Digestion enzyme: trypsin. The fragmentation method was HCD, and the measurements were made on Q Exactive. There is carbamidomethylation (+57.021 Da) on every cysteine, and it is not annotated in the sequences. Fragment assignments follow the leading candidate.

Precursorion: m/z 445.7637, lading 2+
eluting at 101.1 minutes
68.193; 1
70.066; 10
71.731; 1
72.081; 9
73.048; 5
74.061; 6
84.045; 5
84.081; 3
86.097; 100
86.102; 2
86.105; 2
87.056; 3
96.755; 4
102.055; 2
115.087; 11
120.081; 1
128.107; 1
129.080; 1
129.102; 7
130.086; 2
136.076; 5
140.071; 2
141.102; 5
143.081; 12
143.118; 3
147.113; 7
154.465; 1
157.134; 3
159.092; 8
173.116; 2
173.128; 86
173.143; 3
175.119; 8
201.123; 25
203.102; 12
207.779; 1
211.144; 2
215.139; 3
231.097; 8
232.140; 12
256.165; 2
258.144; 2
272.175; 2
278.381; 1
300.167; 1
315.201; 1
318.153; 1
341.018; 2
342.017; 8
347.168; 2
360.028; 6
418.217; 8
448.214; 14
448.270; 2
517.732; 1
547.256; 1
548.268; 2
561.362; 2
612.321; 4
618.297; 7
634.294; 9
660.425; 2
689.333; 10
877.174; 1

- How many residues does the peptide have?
  8 residues in total.

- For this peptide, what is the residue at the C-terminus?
  Lysine, written K.

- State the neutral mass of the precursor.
  It is 889.513 Da, since (m/z − 1.00728) × 2 gives that value.

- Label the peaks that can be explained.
  147.113 y1 +K | 448.270 y4 +SIT | 561.362 y5 +L | 660.425 y6 +V | 231.097 b2 +TE | 129.102 y1-H2O | 130.086 y1-NH3 | 272.175 y5-H2O 2+ | 74.061 a1 | 203.102 a2 | 72.081 V immonium | 84.045 E-H2O immonium | 84.081 K-NH3 immonium | 86.097 L/I immonium | 102.055 E immonium

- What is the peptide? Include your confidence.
  TEVLSITK (confidence 95%)
Apparently also in the isolation window: AALWTDGR (2+, m/z 445.23): 143.081 b2 | 175.119 y1 | 232.140 y2 | 256.165 b3 | 347.168 y3 | 448.214 y4 | 634.294 y5